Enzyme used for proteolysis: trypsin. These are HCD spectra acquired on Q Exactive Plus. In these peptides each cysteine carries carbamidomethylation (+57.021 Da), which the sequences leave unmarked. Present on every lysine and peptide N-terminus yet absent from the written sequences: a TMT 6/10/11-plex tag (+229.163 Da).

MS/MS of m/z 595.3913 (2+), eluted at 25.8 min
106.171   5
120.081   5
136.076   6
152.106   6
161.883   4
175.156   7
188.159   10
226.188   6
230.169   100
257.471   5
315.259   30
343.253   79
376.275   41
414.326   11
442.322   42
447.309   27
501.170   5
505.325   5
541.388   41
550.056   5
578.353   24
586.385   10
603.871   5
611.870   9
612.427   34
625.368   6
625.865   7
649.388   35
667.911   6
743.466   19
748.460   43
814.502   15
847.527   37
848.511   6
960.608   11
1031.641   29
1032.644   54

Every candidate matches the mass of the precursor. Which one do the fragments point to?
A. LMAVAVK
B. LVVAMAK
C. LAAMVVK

Chosen: B (LVVAMAK). Matched fragment ions of the b and y series: 4 for A, 12 for B and 4 for C.

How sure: almost certain
Ions assigned: 376.275 (y1+ +K), 447.309 (y2+ +A), 578.353 (y3+ +M), 649.388 (y4+ +A), 748.460 (y5+ +V), 847.527 (y6+ +V), 343.253 (b1+ +L), 442.322 (b2+ +V), 541.388 (b3+ +V), 612.427 (b4+ +A), 743.466 (b5+ +M), 814.502 (b6+ +A), 315.259 (a1+), 414.326 (a2+), 586.385 (parent-H2O++), 230.169 (tag ion)